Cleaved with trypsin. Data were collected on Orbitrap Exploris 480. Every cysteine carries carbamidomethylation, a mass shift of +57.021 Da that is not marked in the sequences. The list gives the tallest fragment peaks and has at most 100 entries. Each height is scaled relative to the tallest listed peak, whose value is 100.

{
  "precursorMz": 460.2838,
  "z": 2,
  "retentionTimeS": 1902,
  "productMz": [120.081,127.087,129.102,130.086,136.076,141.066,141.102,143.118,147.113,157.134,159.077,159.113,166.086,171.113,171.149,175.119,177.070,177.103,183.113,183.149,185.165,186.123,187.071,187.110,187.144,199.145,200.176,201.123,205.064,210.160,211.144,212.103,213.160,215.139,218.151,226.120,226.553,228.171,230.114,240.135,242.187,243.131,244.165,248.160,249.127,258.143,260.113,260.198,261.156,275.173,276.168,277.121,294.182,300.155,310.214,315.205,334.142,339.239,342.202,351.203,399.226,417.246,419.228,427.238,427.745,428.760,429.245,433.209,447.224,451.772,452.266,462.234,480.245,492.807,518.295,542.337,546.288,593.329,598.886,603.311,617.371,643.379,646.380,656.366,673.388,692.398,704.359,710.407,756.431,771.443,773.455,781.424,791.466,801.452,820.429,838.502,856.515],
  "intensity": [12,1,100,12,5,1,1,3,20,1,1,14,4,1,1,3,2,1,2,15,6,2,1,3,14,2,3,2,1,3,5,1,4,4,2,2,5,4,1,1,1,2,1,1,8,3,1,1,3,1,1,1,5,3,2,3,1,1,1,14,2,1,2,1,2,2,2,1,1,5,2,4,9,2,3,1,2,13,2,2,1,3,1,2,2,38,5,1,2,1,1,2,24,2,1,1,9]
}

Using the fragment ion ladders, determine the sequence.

The precursor at m/z 460.2838, charge 2+, has a neutral mass of 918.553 Da.

Take water plus a proton (19.018) as the start and read the y series from the C-terminus:
y1 147.113: +128.095 = K
y2 294.182: +147.069 = F
y3 351.203: +57.021 = G
y4 480.245: +129.042 = E
y5 593.329: +113.084 = L/I
y6 692.398: +99.069 = V
y7 791.466: +99.068 = V
MH+ minus the last y ion: 128.09 = K

For the b series, read from the N-terminus and start from a proton (1.007):
b2 228.171: +227.164 = perhaps K + V (order unknown)
b(n) 773.455: +545.284 = an unread stretch
Remaining mass between the last b ion and MH+ - H2O: 128.09 = K

The spectrum is assigned to KVVLEGFK, calculated mass 918.554 Da. These steps cannot tell L from I.

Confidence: 99%
Peak labels: 147.113 is y1, 294.182 is y2, 351.203 is y3, 480.245 is y4, 593.329 is y5, 692.398 is y6, 791.466 is y7, 228.171 is b2, 773.455 is b7, 129.102 is y1-18, 130.086 is y1-17, 462.234 is y4-18, 210.160 is b2-18, 211.144 is b2-17, 310.214 is b3-17, 756.431 is b7-17, 200.176 is a2, 451.772 is p-17^2, 300.155 is int. LEG, 334.142 is int. EGF, 342.202 is int. VLE, 399.226 is int. VLEG, 447.224 is int. LEGF, 120.081 is imm F